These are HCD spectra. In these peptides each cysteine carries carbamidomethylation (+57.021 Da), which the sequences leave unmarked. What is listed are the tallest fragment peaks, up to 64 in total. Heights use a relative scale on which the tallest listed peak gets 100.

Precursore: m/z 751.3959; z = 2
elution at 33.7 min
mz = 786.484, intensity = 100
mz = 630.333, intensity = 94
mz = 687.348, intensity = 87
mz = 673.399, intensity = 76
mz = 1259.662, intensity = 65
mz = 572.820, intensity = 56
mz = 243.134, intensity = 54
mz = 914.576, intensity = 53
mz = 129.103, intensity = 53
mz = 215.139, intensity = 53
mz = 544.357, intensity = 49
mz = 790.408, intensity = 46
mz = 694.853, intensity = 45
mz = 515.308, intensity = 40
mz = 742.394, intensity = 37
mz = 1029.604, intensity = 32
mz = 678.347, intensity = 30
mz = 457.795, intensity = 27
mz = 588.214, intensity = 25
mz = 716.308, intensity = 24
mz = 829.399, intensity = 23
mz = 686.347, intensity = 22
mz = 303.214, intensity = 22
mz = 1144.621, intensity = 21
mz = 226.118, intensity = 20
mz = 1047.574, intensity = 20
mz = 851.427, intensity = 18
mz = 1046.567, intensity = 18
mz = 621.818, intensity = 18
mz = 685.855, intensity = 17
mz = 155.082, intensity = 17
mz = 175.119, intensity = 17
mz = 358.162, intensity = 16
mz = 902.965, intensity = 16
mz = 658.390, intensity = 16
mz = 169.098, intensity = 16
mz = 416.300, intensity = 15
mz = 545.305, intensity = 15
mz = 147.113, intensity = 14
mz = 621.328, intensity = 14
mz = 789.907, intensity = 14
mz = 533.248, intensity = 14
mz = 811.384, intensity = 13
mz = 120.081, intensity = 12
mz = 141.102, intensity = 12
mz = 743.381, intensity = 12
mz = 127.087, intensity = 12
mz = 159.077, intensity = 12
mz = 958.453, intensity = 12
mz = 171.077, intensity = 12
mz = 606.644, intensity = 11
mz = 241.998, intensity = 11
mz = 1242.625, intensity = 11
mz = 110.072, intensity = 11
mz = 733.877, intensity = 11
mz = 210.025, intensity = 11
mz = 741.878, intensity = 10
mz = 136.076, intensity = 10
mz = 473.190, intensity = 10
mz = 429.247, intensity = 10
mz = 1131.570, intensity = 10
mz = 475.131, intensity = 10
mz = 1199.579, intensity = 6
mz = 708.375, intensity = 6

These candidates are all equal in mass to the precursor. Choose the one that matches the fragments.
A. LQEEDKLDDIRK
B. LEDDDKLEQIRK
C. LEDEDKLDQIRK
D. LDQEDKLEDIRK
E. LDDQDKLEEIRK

B, which is LEDDDKLEQIRK. Matched b and y ions by option: 6 for A, 23 for B, 14 for C, 6 for D and 7 for E.

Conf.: confident, 99%
Assignments: 786.484 is y6, 630.333 is y10^2, 673.399 is y5, 1259.662 is y10, 572.820 is y9^2, 243.134 is b2, 914.576 is y7, 129.103 is y1-H2O, 215.139 is a2, 544.357 is y4, 694.853 is y11^2, 515.308 is y8^2, 742.394 is p-H2O^2, 1029.604 is y8, 678.347 is b11^2, 457.795 is y7^2, 588.214 is b5, 716.308 is b6, 829.399 is b7, 686.347 is y11-NH3^2, 303.214 is y2, 1144.621 is y9, 621.818 is y10-NH3^2, 685.855 is y11-H2O^2, 358.162 is b3, 416.300 is y3, 147.113 is y1, 621.328 is y10-H2O^2, 811.384 is b7-H2O, 1242.625 is y10-NH3, 473.190 is b4, 475.131 is internal EDDD, 1199.579 is b10